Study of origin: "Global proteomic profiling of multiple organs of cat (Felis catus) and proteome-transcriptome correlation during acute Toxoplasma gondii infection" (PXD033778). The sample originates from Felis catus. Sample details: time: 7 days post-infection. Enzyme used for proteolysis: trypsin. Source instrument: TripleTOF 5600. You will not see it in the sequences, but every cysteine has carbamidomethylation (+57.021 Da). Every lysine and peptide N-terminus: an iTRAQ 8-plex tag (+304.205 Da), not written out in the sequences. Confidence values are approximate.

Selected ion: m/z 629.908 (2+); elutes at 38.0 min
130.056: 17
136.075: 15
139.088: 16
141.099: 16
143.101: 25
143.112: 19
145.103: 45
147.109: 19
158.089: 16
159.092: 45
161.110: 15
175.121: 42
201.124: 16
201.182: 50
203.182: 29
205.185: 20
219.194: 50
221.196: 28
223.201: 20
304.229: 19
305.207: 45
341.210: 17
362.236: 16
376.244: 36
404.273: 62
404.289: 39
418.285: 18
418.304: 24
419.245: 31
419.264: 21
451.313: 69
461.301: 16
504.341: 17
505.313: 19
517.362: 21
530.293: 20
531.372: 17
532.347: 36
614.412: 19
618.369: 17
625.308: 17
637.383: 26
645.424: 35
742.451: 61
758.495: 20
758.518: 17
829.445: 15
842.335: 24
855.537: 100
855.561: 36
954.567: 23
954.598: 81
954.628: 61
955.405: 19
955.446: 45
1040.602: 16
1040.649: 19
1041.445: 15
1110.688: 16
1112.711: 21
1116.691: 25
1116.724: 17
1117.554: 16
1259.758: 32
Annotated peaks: 175.121 y1; 742.451 y6; 855.537 y7; 404.289 b1; 517.362 b2; 645.424 b3; 758.518 b4
Peptide: VIQIVINR
Match probability: 0.95
Chemical formula: C50[13C]7H103N16[15N]O14; Theoretical neutral mass: 1257.8076 Da; Intensity explained: 17%; Observed mass: 1257.801 Da; Residues the ladder does not order: V5-N7